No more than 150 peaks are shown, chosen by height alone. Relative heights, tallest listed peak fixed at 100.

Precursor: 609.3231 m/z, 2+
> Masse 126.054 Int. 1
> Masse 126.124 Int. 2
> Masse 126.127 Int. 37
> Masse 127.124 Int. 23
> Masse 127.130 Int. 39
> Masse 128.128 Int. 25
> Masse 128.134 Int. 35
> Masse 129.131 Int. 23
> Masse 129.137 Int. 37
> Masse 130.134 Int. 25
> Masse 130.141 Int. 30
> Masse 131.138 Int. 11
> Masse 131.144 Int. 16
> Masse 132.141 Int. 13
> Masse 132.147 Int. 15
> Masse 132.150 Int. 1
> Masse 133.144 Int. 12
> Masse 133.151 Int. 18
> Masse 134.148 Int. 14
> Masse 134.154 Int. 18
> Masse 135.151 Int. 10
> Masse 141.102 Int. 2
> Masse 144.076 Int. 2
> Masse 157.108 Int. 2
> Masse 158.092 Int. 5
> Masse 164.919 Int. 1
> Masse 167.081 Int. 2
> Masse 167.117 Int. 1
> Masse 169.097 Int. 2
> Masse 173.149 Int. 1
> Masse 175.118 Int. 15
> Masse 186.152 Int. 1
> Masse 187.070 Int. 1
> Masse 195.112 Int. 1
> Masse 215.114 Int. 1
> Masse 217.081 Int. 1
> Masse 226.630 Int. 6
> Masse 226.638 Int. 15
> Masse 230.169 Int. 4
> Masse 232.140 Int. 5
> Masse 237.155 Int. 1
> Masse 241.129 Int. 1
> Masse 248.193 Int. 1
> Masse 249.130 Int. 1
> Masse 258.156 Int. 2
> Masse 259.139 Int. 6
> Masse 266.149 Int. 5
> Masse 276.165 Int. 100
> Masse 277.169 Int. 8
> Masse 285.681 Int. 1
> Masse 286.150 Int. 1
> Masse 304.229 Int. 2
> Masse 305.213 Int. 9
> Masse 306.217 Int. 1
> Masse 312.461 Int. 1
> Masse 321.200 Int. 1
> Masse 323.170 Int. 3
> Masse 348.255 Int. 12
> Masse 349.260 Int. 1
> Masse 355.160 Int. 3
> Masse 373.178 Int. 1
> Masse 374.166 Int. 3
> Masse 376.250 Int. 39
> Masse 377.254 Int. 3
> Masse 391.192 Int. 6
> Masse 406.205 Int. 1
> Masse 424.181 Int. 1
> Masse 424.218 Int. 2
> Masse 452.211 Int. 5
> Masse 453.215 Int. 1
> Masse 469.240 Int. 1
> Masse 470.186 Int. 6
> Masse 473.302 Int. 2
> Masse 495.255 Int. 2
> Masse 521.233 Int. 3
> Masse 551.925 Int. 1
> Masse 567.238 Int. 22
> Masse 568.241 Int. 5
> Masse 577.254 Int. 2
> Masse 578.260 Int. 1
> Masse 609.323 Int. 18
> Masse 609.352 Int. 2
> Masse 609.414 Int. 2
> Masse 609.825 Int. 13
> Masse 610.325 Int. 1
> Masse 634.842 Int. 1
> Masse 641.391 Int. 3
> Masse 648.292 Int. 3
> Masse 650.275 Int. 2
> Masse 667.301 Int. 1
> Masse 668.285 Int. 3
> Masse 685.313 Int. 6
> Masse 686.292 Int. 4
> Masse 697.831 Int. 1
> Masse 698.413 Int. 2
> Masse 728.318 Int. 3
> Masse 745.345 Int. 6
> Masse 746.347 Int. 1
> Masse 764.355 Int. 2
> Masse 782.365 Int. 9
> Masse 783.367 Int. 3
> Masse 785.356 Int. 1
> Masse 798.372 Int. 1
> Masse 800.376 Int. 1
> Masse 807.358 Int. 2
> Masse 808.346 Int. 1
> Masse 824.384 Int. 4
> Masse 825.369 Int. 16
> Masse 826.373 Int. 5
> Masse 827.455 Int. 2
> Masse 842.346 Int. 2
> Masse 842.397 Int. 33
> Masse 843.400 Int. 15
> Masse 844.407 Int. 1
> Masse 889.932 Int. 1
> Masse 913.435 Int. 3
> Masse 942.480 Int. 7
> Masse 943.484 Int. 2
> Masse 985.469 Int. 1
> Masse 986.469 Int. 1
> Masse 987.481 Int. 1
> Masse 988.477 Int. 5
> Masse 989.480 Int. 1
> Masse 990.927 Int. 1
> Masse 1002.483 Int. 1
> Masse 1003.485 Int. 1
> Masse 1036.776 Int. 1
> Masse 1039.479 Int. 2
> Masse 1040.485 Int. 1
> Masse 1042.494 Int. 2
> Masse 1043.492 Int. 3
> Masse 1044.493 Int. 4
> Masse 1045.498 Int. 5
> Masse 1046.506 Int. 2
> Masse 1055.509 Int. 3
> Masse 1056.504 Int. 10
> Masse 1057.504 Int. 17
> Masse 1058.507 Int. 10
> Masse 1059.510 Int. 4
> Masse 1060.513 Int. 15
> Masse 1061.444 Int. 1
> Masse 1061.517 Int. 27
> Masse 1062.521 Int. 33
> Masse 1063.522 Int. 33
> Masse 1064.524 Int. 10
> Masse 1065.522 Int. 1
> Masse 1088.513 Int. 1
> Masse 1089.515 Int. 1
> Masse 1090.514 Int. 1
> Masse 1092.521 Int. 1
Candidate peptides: {"(+304.21)-APPAGEDTR": "99%"}
Mods: a TMTpro tag on the N-terminus
Theoretical neutral mass: 1216.6373 Da
Intensity explained: 72%
Backbone bonds with an ion: 8 of 8
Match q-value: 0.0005
Organism: Mus musculus
Order not fixed by the main ion series: none
Marked peaks:
- y2, 276.165
- b1, 376.250
- tag reporter, 127.130
- tag reporter, 129.137
- tag reporter, 126.127
- tag reporter, 128.134
- y8, 842.397
- tag reporter, 130.141
- tag reporter, 128.128
- tag reporter, 130.134
- tag reporter, 129.131
- tag reporter, 127.124
- int(PPAGED), 567.238
- precursor(2+), 609.323
- tag reporter, 134.154
- tag reporter, 133.151
- tag reporter, 131.144
- y8-NH3, 825.369
- y1, 175.118
- y8 M+1, 843.400
- tag reporter, 132.147
- tag reporter, 134.148
- tag reporter, 132.141
- precursor(2+) M+1, 609.825
- a1, 348.255
- tag reporter, 133.144
- tag reporter, 131.138
- tag reporter, 135.151
- cleaved tag, 305.213
- y2 M+1, 277.169
- b7, 942.480
- int(PAGED), 470.186
- y2-NH3, 259.139
- y3, 391.192
- y7, 745.345
- int(PPAGE), 452.211
- y1-NH3, 158.092
- int(PPA), 266.149
- int(PPAGED) M+1, 568.241
- y8-NH3 M+1, 826.373
- y8-H2O, 824.384
- b4, 641.391
- b1 M+1, 377.254
- int(PAGE), 355.160
- int(PPAG), 323.170
- y6, 648.292
- y3-NH3, 374.166
- y7-NH3, 728.318
- y2-H2O, 258.156
- int(PA), 169.097
- b2, 473.302
- y5, 577.254
- b7 M+1, 943.484
- b6, 827.455
- tag reporter, 126.124
- b5, 698.413
- int(PA-CO), 141.102
- y1-H2O, 157.108
- int(GE), 187.070
- y7 M+1, 746.347
- y7(2+), 373.178
- int(PPAGE) M+1, 453.215
- int(PP), 195.112
- cleaved tag M+1, 306.217
- y5 M+1, 578.260
- a1 M+1, 349.260
- tag reporter, 132.150
- int(DT), 217.081
- y8 M+2, 844.407
- int(PP-CO), 167.117
- precursor(2+) M+2, 610.325

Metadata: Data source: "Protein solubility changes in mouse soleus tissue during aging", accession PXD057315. Sample species: Mus musculus. The protease here was trypsin. Acquired on Orbitrap Exploris 480 with HCD.